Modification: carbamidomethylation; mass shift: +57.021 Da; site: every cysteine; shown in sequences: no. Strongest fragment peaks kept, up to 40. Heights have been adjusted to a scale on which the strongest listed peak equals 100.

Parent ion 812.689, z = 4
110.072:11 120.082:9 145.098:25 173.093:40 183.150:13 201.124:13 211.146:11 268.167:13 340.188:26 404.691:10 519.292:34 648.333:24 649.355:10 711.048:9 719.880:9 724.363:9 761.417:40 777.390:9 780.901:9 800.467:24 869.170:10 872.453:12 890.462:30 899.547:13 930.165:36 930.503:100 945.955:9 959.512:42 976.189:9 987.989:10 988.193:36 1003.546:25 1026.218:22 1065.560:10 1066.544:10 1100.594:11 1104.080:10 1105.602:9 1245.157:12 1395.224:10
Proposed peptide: ATISSPLELEGTVSRHGDLTHFVANNLQLK [possible]
Observed mass: 3246.727 Da
Annotated peaks: 110.072 -> immonium H, 120.082 -> immonium F, 145.098 -> a2, 173.093 -> b2, 268.167 -> b3-H2O, 340.188 -> int(PLE), 800.467 -> y7, 899.547 -> y8, 930.165 -> y25^3+, 930.503 -> y25^3+ M+1, 988.193 -> y27^3+, 1104.080 -> y20^2+

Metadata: Biological source: Homo sapiens. The peptides result from digestion with trypsin. Peptides were fragmented with HCD.